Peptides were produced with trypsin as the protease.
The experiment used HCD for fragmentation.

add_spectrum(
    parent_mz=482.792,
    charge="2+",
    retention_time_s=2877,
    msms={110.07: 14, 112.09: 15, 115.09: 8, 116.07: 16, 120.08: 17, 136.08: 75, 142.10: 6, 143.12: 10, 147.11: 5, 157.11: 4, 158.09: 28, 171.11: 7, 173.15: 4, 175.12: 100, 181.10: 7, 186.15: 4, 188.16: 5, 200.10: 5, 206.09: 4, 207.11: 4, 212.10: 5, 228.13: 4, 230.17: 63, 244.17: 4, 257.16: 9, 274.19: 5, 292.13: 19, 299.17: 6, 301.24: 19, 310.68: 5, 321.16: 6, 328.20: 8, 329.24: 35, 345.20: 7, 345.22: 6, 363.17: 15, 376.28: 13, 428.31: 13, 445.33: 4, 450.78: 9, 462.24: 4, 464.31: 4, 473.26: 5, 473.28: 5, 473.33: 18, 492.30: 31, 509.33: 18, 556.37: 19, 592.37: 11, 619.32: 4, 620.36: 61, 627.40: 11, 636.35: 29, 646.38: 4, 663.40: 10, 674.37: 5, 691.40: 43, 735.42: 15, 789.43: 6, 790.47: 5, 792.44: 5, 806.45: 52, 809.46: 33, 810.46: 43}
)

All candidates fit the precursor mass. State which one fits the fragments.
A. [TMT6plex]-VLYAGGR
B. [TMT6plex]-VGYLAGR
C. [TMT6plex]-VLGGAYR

Answer: C ([TMT6plex]-VLGGAYR). Matched b and y fragment ions: 4 for A, 4 for B and 6 for C.

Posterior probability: 0.85
Assignments: 112.09 Imm-R-NH3; 136.08 Imm-Y; 157.11 y1-H2O; 158.09 y1-NH3; 175.12 y1; 228.13 internal-LGG; 230.17 tag ion; 292.13 internal-GAY; 299.17 internal-LGGA; 301.24 a1; 321.16 y2-NH3; 329.24 b1; 556.37 b4; 619.32 y6-NH3; 627.40 b5; 636.35 y6; 790.47 b6